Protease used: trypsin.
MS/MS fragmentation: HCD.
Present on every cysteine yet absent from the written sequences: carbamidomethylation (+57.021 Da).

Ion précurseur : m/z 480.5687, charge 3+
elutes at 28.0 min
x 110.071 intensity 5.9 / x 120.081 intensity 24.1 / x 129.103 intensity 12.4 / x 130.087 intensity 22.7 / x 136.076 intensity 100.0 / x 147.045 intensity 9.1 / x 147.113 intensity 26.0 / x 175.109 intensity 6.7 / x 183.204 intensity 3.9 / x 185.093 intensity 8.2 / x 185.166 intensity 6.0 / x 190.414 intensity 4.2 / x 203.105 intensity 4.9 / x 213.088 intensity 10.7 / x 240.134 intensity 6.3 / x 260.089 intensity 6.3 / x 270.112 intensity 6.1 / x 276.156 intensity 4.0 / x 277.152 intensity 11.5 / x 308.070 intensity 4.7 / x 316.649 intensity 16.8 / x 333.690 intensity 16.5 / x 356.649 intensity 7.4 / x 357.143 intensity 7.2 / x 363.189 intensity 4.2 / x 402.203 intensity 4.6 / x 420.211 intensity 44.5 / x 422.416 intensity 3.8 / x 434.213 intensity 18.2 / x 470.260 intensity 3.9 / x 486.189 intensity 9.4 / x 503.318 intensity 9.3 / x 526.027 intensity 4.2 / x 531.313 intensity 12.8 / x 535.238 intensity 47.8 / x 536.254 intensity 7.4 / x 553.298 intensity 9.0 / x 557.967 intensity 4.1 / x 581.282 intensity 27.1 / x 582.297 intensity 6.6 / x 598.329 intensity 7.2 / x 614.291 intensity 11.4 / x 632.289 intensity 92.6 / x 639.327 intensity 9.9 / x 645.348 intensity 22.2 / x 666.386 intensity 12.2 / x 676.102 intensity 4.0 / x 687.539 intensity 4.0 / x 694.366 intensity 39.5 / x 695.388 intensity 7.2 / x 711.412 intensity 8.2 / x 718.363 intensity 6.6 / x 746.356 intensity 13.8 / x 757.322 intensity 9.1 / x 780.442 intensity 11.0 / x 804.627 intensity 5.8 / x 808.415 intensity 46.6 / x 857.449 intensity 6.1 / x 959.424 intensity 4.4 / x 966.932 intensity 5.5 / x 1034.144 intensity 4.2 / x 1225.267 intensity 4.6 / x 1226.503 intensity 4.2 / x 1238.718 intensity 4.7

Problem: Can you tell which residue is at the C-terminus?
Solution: That is lysine (K).

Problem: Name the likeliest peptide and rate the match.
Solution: YNRFLNPDGSEK [99%]

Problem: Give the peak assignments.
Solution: y1 147.113 | y2 276.156 | y3 363.189 | y4 420.211 | y5 535.238 | y6 632.289 | y6++ 316.649 | b3 434.213 | b4 581.282 | b5 694.366 | b6 808.415 | y1-H2O 129.103 | y1-NH3 130.087 | y4-H2O 402.203 | internal PD-CO 185.093 | internal PD 213.088 | internal DGS 260.089 | internal PDGS 357.143 | F immonium 120.081 | Y immonium 136.076

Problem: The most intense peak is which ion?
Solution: Ion: Y immonium. m/z: 136.076. Corresponds to the immonium ion of tyrosine.